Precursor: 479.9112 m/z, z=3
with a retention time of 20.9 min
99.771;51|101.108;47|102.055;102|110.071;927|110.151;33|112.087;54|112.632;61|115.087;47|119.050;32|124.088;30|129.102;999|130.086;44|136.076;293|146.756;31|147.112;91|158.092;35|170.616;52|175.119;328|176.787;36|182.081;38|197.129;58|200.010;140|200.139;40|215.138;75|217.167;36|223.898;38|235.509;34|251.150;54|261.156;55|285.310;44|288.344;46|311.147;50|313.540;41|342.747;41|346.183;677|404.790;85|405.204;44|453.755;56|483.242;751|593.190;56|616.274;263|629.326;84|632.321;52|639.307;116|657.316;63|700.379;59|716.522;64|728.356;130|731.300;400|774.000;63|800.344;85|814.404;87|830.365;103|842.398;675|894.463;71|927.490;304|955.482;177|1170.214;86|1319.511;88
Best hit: ELREEANLHGNR (almost certain)
PTMs: none
Formula: C58H96N22O21
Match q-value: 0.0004
From protein: Tropomyosin, putative (G4M1N6)
Organism: Schistosoma mansoni
Observed mass: 1436.712 Da
Fragment matches:
a1: 102.055
imm(H): 110.071
imm(R-NH3): 112.087
y1-NH3: 158.092
y1: 175.119
a2: 215.138
int. LH: 251.150
y3: 346.183
y4: 483.242
a5: 629.326
b5-H2O: 639.307
b5: 657.316
b6: 728.356
a7: 814.404
b7: 842.398
a8: 927.490
b8: 955.482

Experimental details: The sample was obtained from Schistosoma mansoni. The study maps the proteins of the esophagus and gut of adult Schistosoma mansoni to find vaccine candidates targeted by protective immunity. Dissected esophageal fragments and male heads were compared by shotgun proteomics with the posterior third of the male body, used as a reference proteome for relative quantification. Sample conditions: material: esophageal fragment; time: adult, 45 days after mouse infection. Proteins were proteolysed with trypsin.